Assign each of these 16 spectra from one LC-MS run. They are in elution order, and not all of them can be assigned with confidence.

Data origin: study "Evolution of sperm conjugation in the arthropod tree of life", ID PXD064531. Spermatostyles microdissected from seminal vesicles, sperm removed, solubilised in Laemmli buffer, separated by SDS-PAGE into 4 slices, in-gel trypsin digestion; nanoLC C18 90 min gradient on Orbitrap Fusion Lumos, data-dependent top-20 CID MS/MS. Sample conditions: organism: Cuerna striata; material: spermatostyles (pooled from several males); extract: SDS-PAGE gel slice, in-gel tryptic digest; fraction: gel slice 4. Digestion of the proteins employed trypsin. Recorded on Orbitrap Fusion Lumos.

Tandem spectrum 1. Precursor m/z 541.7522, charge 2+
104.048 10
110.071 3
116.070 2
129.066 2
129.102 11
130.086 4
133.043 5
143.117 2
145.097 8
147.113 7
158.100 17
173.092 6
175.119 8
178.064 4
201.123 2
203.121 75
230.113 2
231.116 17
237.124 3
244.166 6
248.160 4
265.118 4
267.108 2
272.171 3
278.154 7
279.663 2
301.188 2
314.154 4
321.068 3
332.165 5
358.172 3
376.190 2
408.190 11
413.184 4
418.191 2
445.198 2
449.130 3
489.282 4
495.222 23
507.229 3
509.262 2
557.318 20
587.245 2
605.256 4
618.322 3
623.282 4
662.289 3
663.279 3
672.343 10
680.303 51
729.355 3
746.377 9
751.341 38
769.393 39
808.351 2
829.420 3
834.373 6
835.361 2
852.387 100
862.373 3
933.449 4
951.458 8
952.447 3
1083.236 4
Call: MVTAGQSC[Carbamidomethyl]TK
Chance of being right: 0.99
Cleavages seen: 9 of 9
From protein: Fructose-bisphosphate aldolase (g.16778, A0A1B6GBI6)
Termini: one end was not made by the enzyme
Marked peaks: y1 at 147.113 | y2 at 248.160 | y3 at 408.190 | y4 at 495.222 | y5 at 623.282 | y6 at 680.303 | y7 at 751.341 | y8 at 852.387 | y9 at 951.458 | b2 at 231.116 | b3 at 332.165 | y1-H2O at 129.102 | y1-NH3 at 130.086 | y6-H2O at 662.289 | y6-NH3 at 663.279 | y8-H2O at 834.373 | y8-NH3 at 835.361 | y9-H2O at 933.449 | b3-H2O at 314.154 | a2 at 203.121 | internal-AG at 129.066 | internal-TA-CO at 145.097 | internal-TA at 173.092 | internal-VT at 201.123 | internal-TAG at 230.113 | internal-TAGQ at 358.172 | Imm-C(cam) at 133.043

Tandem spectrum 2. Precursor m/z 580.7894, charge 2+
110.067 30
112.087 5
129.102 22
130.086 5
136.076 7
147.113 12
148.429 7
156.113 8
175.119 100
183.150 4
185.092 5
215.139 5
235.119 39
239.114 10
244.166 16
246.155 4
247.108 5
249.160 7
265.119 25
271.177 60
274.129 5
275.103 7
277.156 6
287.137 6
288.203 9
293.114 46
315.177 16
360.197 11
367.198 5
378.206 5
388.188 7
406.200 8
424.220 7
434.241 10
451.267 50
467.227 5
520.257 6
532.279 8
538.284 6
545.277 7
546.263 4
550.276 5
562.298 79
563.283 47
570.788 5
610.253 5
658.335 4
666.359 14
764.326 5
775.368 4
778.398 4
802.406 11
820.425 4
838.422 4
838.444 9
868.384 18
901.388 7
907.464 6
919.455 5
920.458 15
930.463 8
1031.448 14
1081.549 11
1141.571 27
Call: LEDHPGDHLK
Chance of being right: 0.25
Could also be: TQQAIEEQGR picked at isotope +1, probability 0.25
Marked peaks under the best match: y1 at 147.113 | y6 at 666.359 | b7 at 764.326 | b8 at 901.388 | y1-H2O at 129.102 | y1-NH3 at 130.086 | a2 at 215.139

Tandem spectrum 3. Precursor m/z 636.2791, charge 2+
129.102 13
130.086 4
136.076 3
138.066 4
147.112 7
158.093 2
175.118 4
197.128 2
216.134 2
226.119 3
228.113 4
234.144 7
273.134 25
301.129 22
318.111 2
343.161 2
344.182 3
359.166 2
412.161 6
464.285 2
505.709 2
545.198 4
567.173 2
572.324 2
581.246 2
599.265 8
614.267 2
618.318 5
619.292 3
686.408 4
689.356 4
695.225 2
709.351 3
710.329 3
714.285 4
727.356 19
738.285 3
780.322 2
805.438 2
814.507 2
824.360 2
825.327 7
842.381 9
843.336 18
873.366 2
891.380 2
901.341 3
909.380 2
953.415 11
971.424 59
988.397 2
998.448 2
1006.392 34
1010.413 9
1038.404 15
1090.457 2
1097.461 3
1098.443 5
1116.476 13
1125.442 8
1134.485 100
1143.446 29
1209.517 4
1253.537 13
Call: HYEDQLTESK with a sodium ion in place of a proton (+21.982 Da) (unlocalised)
Chance of being right: 0.90
From protein: Cytosol aminopeptidase domain-containing protein (g.27273, A0A1B6GLC1)
Marked peaks: y1 at 147.112 | y2 at 234.144 | y7 at 842.381 | y8 at 971.424 | y9 at 1134.485 | b2 at 301.129 | b4 at 567.173 | b7 at 909.380 | b8 at 1038.404 | b9 at 1125.442 | y1-H2O at 129.102 | y1-NH3 at 130.086 | y2-H2O at 216.134 | y6-H2O++ at 344.182 | y7-H2O at 824.360 | y8-H2O at 953.415 | y9-H2O at 1116.476 | b3-H2O at 412.161 | a2 at 273.134 | a8 at 1010.413 | Imm-Y at 136.076

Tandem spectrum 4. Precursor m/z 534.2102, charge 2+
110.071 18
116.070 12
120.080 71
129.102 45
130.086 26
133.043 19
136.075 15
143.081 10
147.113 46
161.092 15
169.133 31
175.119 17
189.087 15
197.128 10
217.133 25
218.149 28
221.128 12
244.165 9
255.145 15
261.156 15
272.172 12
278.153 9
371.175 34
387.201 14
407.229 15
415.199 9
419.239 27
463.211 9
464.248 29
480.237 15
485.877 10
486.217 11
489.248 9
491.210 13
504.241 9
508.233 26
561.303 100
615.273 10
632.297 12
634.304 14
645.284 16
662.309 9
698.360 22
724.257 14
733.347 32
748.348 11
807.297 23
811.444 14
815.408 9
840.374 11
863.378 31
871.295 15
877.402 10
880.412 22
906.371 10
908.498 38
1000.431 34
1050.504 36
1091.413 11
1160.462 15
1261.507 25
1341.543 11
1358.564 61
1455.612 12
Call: PVM[Oxidation]C[Carbamidomethyl]C[Carbamidomethyl]C[Carbamidomethyl]PK
Chance of being right: 0.70
Marked peaks: y1 at 147.113 | y2 at 244.165 | y5 at 724.257 | y6 at 871.295 | b2 at 197.128 | y1-H2O at 129.102 | y1-NH3 at 130.086 | y6-CH4SO at 807.297 | a2 at 169.133 | Imm-C(cam) at 133.043

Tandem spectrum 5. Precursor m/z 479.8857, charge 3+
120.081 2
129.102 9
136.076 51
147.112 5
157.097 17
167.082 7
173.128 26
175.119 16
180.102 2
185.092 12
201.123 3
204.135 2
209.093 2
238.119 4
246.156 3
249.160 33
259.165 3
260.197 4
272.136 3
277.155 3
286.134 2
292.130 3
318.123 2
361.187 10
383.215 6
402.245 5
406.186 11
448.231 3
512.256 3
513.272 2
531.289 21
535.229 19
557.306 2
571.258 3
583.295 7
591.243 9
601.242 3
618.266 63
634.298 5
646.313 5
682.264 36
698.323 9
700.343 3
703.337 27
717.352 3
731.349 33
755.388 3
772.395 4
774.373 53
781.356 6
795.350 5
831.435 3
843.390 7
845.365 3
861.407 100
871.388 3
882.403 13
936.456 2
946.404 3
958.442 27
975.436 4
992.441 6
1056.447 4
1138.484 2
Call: SIYQTM[Oxidation]DAEHAR
Chance of being right: 0.98
Cleavages seen: 8 of 11
From protein: Uncharacterized protein (g.2471, A0A1B6ETF6)
Termini: one end was not made by the enzyme
Marked peaks: y1 at 175.119 | y2 at 246.156 | y3 at 383.215 | y4 at 512.256 | y5 at 583.295 | y6 at 698.323 | y8 at 946.404 | b2 at 201.123 | y7-CH4SO at 781.356 | y8-CH4SO at 882.403 | y9-H2O at 1056.447 | a2 at 173.128 | Imm-Y at 136.076

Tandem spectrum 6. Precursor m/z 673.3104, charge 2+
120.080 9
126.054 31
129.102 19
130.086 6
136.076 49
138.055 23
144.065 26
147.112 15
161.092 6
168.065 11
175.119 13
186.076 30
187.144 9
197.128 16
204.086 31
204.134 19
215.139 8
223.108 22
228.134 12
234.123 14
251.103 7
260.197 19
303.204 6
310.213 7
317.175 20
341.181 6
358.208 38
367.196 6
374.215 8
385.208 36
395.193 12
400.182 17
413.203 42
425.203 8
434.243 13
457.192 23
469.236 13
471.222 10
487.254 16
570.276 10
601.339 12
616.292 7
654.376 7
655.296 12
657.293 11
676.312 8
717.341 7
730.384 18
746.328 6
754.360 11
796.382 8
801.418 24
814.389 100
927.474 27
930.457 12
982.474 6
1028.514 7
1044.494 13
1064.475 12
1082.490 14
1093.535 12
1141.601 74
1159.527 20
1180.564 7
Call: TSSSDLVTEYDK picked at isotope +1
Chance of being right: 0.70
Marked peaks: y1 at 147.112 | y3 at 425.203 | y5 at 655.296 | y6 at 754.360 | y8 at 982.474 | y1-H2O at 129.102 | y1-NH3 at 130.086 | a2 at 161.092 | Imm-Y at 136.076

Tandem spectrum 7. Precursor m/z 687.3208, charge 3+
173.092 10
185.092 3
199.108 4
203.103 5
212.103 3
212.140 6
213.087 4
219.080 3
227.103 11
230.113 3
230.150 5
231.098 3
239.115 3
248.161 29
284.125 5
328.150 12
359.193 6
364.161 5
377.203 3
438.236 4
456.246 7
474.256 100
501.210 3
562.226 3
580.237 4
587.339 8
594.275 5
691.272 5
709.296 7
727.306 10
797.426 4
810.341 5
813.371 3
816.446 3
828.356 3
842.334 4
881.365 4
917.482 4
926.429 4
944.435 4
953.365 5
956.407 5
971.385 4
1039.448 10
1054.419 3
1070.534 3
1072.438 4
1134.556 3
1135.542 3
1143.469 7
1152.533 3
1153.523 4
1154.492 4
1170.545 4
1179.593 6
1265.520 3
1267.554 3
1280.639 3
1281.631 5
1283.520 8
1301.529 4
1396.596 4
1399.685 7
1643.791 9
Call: ATEDPEHTFDTQTIPETK
Chance of being right: 0.99
Cleavages seen: 10 of 17
From protein: Uncharacterized protein (g.17579, A0A1B6FCB2)
Termini: one end was not made by the enzyme
Marked peaks: y2 at 248.161 | y3 at 377.203 | y4 at 474.256 | y5 at 587.339 | y7 at 816.446 | y10 at 1179.593 | y11 at 1280.639 | y14 at 1643.791 | y16++ at 944.435 | b2 at 173.092 | b8 at 881.365 | b10 at 1143.469 | y2-H2O at 230.150 | y3-H2O at 359.193 | y4-H2O at 456.246 | y12-H2O at 1399.685 | b3-H2O at 284.125 | internal-DP-CO at 185.092 | internal-PE-CO at 199.108 | internal-TE-CO at 203.103 | internal-TQ-H2O at 212.103 | internal-DP at 213.087 | internal-PE at 227.103 | internal-TQ at 230.113 | internal-TE at 231.098 | internal-HT at 239.115 | internal-PET at 328.150 | internal-PEH at 364.161 | internal-HTFD at 501.210 | internal-PEHTFD at 727.306 | y11 M+1 at 1281.631

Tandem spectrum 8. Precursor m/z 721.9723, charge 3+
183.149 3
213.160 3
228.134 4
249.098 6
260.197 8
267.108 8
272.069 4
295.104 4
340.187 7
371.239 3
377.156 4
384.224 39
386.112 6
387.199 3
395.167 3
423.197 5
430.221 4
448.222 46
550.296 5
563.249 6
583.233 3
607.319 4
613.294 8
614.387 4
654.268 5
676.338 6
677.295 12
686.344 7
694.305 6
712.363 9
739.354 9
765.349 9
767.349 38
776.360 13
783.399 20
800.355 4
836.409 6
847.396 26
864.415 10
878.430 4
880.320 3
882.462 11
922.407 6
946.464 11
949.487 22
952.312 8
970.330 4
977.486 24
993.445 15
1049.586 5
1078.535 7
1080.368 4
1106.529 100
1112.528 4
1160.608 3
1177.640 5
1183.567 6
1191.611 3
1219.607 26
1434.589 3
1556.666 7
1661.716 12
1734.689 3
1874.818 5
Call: EC[Carbamidomethyl]NVVQSDQMFTEKPNIS with a calcium ion in place of two protons (+37.947 Da) (unlocalised)
Chance of being right: 0.40
Marked peaks: y4 at 430.221 | y12 at 1434.589 | y14 at 1661.716 | y16 at 1874.818 | b8 at 970.330 | b14 at 1734.689 | b2-H2O at 272.069 | b3-H2O at 386.112 | b8-H2O at 952.312 | b9-H2O at 1080.368

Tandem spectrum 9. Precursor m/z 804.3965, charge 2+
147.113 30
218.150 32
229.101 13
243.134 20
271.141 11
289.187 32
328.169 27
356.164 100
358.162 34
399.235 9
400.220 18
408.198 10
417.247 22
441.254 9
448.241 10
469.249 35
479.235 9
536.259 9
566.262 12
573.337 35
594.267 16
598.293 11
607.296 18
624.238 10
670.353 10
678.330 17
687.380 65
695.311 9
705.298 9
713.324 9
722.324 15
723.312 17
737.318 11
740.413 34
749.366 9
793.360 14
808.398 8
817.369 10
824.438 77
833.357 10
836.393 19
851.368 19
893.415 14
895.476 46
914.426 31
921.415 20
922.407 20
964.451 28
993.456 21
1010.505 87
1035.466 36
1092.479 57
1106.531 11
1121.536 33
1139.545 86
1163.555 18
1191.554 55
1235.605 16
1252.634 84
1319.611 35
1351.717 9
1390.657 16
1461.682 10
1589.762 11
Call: C[Pyro-carbamidomethyl]LVLEDAHNGVQAAK
Chance of being right: 0.75
Marked peaks: y1 at 147.113 | y2 at 218.150 | y3 at 289.187 | y4 at 417.247 | y6 at 573.337 | y7 at 687.380 | y8 at 824.438 | y9 at 895.476 | y9++ at 448.241 | y10 at 1010.505 | y11 at 1139.545 | y12 at 1252.634 | b3 at 356.164 | b4 at 469.249 | b5 at 598.293 | b6 at 713.324 | b8 at 921.415 | b9 at 1035.466 | b10 at 1092.479 | b11 at 1191.554 | b12 at 1319.611 | b13 at 1390.657 | b14 at 1461.682 | y4-H2O at 399.235 | y4-NH3 at 400.220 | y7-NH3 at 670.353 | y11-H2O at 1121.536 | y12-NH3 at 1235.605 | b6-H2O at 695.311 | a2 at 229.101 | a3 at 328.169 | a4 at 441.254 | a8 at 893.415 | a11 at 1163.555 | internal-LE at 243.134 | internal-NGV at 271.141 | internal-LED at 358.162 | internal-HNGV at 408.198

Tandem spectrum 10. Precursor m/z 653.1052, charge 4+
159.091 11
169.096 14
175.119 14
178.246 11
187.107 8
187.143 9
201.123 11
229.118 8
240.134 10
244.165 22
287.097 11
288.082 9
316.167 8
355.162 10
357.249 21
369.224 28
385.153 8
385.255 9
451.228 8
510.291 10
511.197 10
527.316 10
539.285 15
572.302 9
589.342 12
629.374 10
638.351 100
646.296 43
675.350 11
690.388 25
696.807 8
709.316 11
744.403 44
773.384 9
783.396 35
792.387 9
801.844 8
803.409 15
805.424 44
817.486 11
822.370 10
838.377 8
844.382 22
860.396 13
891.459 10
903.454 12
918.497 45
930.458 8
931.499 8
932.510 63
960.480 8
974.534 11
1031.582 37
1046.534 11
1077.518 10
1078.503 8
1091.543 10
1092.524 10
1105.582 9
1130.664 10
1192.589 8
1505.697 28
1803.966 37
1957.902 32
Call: VPALEQPAPAFEGTAVVN[Deamidated]GQFKPIK
Chance of being right: 0.80
Marked peaks: y3 at 357.249 | y7 at 817.486 | y8 at 932.510 | y9 at 1031.582 | y10 at 1130.664 | y17 at 1803.966 | b5 at 510.291 | b6 at 638.351 | b10 at 974.534 | internal-APA at 240.134 | internal-PAF at 316.167 | internal-EQP at 355.162 | internal-PALEQ at 539.285

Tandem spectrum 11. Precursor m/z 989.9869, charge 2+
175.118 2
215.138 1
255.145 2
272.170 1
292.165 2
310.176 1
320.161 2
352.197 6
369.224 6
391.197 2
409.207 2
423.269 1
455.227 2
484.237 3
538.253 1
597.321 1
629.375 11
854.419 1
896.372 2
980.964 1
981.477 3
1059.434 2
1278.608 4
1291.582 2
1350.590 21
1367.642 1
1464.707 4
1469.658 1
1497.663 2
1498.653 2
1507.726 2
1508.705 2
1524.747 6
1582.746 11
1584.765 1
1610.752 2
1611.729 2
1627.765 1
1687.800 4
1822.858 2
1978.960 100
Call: YKYPAFSENIDFIPPR, carrying a sodium ion in place of a proton (+21.982 Da) at an undetermined site
Chance of being right: 0.40
Marked peaks: y1 at 175.118 | y2 at 272.170 | y3 at 369.224 | y5 at 629.375 | y13 at 1524.747 | y14 at 1687.800 | b2 at 292.165 | b3 at 455.227 | b11 at 1350.590 | b12 at 1497.663 | b13 at 1610.752 | y2-NH3 at 255.145 | y3-NH3 at 352.197 | y13-NH3 at 1507.726 | a12 at 1469.658 | a13 at 1582.746 | prec-NH3++ at 981.477 | prec at 1978.960

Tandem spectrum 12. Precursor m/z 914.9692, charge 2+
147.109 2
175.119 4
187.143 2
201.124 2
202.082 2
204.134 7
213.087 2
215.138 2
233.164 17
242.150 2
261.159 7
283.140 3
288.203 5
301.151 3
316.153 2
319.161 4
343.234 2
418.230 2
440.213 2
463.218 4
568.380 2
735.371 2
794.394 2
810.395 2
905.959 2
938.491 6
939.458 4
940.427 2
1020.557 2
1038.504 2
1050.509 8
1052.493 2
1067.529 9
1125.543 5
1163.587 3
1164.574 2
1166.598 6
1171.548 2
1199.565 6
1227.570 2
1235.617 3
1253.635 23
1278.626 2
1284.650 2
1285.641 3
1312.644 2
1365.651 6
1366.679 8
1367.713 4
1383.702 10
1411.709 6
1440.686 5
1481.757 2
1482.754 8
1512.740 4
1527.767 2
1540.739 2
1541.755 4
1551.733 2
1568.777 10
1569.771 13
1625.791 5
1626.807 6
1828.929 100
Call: FISDISVEGTQLVVDGK plus a sodium ion in place of a proton (+21.982 Da), site not determined
Chance of being right: 0.90
From protein: Glyceraldehyde 3-phosphate dehydrogenase NAD(P) binding domain-containing protein (g.25440, A0A1B6EKT3)
Marked peaks: y2 at 204.134 | y3 at 319.161 | y4 at 418.230 | y10 at 1067.529 | y11 at 1166.598 | y12 at 1253.635 | y14 at 1481.757 | y15 at 1568.777 | b2 at 261.159 | b4 at 463.218 | b11 at 1199.565 | b12 at 1312.644 | b13 at 1411.709 | b15 at 1625.791 | y3-H2O at 301.151 | y10-NH3 at 1050.509 | y12-H2O at 1235.617 | a2 at 233.164 | a12 at 1284.650 | prec-H2O++ at 905.959 | prec at 1828.929 | internal-ISD at 316.153 | y15 M+1 at 1569.771 | b15 M+1 at 1626.807

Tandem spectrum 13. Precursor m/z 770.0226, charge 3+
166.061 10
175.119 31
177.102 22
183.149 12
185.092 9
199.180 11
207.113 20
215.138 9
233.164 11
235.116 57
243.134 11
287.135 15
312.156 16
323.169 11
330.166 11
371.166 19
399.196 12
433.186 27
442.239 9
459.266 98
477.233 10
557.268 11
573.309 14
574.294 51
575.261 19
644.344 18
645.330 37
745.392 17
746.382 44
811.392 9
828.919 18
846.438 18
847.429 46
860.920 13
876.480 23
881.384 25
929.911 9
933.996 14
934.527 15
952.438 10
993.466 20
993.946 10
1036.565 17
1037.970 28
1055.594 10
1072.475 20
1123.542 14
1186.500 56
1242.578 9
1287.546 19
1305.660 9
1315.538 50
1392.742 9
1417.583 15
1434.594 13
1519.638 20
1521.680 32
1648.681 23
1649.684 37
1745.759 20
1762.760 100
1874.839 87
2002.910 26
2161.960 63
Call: FSAQLLEMEDEFTTANGLNR plus a sodium ion in place of a proton (+21.982 Da), site not determined
Chance of being right: 0.90
From protein: Uncharacterized protein (g.15525, A0A1B6F860)
Marked peaks: y1 at 175.119 | y4 at 459.266 | y5 at 573.309 | y6 at 644.344 | y7 at 745.392 | y8 at 846.438 | y13 at 1519.638 | y14 at 1648.681 | y15++ at 881.384 | y16 at 1874.839 | y17 at 2002.910 | b10 at 1186.500 | b11 at 1315.538 | y4-NH3 at 442.239 | y19-NH3++ at 1072.475 | a2 at 207.113 | a11 at 1287.546 | internal-SAQ at 287.135 | internal-NGLN at 399.196 | y14 M+1 at 1649.684

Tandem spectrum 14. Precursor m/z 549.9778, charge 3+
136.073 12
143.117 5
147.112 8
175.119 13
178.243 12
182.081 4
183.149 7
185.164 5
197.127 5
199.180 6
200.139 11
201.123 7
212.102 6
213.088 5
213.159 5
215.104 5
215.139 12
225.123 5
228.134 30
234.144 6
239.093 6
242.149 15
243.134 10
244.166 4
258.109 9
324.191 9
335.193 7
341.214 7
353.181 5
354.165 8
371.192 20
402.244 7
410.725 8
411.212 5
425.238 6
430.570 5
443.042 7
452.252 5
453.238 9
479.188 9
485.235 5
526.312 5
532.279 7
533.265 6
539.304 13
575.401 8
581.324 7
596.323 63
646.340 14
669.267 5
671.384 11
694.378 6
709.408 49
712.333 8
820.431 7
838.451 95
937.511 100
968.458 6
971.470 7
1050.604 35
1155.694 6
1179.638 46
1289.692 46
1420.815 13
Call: none found

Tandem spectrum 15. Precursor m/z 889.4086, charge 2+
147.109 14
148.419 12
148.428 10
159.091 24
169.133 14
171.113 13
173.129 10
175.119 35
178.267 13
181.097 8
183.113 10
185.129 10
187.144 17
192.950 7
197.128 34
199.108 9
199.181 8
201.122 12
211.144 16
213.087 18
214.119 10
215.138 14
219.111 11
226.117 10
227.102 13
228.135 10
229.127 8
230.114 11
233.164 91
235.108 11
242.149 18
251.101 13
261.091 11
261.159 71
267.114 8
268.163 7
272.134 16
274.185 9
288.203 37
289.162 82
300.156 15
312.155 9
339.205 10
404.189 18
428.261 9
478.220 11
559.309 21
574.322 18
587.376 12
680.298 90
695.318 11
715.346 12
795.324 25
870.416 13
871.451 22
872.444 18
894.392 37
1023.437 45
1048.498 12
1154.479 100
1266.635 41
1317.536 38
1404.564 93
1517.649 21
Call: FLLSYMGE[Carbamidomethyl]DFEDVR
Chance of being right: 0.25
Could also be: FLLSYMGEDFE[Carbamidomethyl]DVR, probability 0.25; FLLSYMGEDFED[Carbamidomethyl]VR, probability 0.15; FLLSYMGED[Carbamidomethyl]FEDVR, probability 0.15
Marked peaks under the best match: y1 at 175.119 | y2 at 274.185 | y8 at 1023.437 | y9 at 1154.479 | y10 at 1317.536 | y11 at 1404.564 | y12 at 1517.649 | b2 at 261.159 | a2 at 233.164

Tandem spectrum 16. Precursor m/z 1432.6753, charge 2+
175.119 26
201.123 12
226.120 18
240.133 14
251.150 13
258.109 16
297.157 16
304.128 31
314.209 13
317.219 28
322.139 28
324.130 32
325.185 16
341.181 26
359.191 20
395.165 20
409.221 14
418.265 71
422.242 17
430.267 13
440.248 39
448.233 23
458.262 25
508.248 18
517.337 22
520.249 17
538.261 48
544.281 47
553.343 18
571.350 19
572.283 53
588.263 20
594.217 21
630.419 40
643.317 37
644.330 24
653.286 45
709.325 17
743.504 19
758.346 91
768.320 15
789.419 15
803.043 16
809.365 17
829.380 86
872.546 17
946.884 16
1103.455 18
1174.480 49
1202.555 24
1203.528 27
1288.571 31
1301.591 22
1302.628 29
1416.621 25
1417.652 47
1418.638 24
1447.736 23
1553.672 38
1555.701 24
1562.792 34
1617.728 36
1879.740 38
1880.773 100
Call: ASVTVIILADPDDHEIC[Carbamidomethyl]FVDDESFR picked at isotope +1
Chance of being right: 0.99
Cleavages seen: 12 of 24
From protein: VOC domain-containing protein (g.31381, A0A1B6G0D8)
Marked peaks: y1 at 175.119 | y3 at 409.221 | y4 at 538.261 | y5 at 653.286 | y6 at 768.320 | y9 at 1174.480 | y11 at 1416.621 | y12 at 1553.672 | y15 at 1880.773 | y20++ at 1203.528 | b4 at 359.191 | b5 at 458.262 | b6 at 571.350 | b14 at 1447.736 | y4-H2O at 520.249 | b3-H2O at 240.133 | b4-H2O at 341.181 | b5-H2O at 440.248 | b6-H2O at 553.343 | a5 at 430.267 | internal-TVI at 314.209 | internal-PDDHE at 594.217